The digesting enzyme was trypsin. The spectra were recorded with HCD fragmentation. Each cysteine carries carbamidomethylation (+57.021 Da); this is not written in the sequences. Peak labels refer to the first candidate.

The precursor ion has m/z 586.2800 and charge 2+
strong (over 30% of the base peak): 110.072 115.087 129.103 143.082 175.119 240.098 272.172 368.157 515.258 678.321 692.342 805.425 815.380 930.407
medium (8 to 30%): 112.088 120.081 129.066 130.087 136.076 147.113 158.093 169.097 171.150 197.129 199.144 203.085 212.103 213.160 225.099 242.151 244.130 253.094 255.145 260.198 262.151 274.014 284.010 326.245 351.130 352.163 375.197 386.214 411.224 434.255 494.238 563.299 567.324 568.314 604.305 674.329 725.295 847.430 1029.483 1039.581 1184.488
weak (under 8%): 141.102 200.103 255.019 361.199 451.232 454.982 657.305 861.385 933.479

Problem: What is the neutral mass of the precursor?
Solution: Computed: 1170.545 Da. Method: (m/z − 1.00728) × 2.

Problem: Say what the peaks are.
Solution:
y_1	175.119
y_2	272.172
y_3	386.214
y_4	515.258
y_5	678.321
y_6	815.380
y_7	930.407
y_8	1029.483
b_1	143.082
b_2	242.151
b_4	494.238
b_5	657.305
y_1-NH3	158.093
y_2-NH3	255.145
a_1	115.087
int NP	212.103
int DH-CO	225.099
int DH	253.094
int VDH	352.163
imm. H	110.072
imm. R-NH3	112.088
imm. Y	136.076

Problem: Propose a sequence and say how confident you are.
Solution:
* [+43.0058]-VVDHYENPR (99%)